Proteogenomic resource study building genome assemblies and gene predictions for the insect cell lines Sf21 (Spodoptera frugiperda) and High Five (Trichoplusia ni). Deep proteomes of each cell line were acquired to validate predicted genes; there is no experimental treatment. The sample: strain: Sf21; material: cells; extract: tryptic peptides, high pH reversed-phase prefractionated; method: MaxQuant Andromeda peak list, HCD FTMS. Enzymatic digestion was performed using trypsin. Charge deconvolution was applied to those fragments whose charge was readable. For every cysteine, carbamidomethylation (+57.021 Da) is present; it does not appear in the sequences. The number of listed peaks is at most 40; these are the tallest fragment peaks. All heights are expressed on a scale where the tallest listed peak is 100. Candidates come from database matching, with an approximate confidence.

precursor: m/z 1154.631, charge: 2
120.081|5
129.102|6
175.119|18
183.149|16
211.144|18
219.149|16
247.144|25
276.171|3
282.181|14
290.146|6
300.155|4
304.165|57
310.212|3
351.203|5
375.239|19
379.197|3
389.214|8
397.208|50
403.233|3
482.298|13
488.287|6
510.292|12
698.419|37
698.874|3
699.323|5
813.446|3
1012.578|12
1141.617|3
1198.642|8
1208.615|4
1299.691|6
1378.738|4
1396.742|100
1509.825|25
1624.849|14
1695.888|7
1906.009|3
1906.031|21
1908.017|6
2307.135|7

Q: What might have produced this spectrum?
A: VFGVPLADLPTGESNIPIVVDR 99%

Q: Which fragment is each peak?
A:
- y1, 175.119
- y2, 290.146
- y3, 389.214
- y4, 488.287
- y6, 698.419
- y9, 1012.578
- y10, 1141.617
- y11, 1198.642
- y12, 1299.691
- y13, 1396.742
- y13^2, 698.874
- y14, 1509.825
- y15, 1624.849
- y16, 1695.888
- y18, 1906.031
- b2, 247.144
- b3, 304.165
- b4, 403.233
- y13-H2O, 1378.738
- a2, 219.149
- a3, 276.171
- a4, 375.239
- internal PL-CO, 183.149
- internal PL, 211.144
- internal PLA, 282.181
- internal LAD, 300.155
- internal VPL, 310.212
- internal PLAD, 397.208
- internal PLADL, 510.292
- imm F, 120.081

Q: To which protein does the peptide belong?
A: Unconventional myosin-IXa isoform X1 (LOC118274396, A0A9R0DC63, Spodoptera frugiperda), residues 1734 to 1755.

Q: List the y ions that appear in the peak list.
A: y1, y2, y3, y4, y6, y9, y10, y11, y12, y13, y14, y15, y16 and y18.

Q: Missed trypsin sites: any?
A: Missed sites: 0.